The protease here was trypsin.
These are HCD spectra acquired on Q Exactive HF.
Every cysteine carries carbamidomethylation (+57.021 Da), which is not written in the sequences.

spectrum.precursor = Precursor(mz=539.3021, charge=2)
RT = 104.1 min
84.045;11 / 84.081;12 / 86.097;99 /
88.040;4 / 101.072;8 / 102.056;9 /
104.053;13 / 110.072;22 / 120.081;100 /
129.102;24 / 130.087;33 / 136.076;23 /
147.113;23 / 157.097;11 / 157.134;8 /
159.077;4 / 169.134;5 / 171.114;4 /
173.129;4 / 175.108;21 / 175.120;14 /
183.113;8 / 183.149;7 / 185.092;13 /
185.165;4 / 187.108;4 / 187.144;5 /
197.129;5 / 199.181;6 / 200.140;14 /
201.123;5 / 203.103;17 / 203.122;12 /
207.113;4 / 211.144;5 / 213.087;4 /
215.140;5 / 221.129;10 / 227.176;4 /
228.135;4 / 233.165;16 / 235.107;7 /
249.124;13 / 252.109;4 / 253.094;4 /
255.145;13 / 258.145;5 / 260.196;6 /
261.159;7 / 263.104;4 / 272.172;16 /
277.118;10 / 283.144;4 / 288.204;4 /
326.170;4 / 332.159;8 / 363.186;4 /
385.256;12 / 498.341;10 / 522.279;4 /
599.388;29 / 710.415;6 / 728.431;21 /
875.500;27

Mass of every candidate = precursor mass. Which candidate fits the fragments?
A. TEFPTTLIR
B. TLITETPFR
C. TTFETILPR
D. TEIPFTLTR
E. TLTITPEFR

TTFETILPR (C). Matched b and y ions per candidate: 2 for A, 2 for B, 8 for C, 1 for D and 2 for E.

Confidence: 99%
Fragment annotation: 84.045 = E-H2O immonium, 86.097 = L/I immonium, 102.056 = E immonium, 120.081 = F immonium, 175.108 = a2, 175.120 = y1, 183.149 = internal-LP-CO, 185.092 = b2-H2O, 187.144 = internal-TI-CO, 197.129 = internal-TI-H2O, 199.181 = internal-IL-CO, 203.103 = b2, 211.144 = internal-LP, 215.140 = internal-TI, 221.129 = internal-TF-CO, 227.176 = internal-IL, 249.124 = internal-TF, 255.145 = y2-NH3, 272.172 = y2, 277.118 = internal-FE, 332.159 = b3-H2O, 385.256 = y3, 498.341 = y4, 599.388 = y5, 710.415 = y6-H2O, 728.431 = y6, 875.500 = y7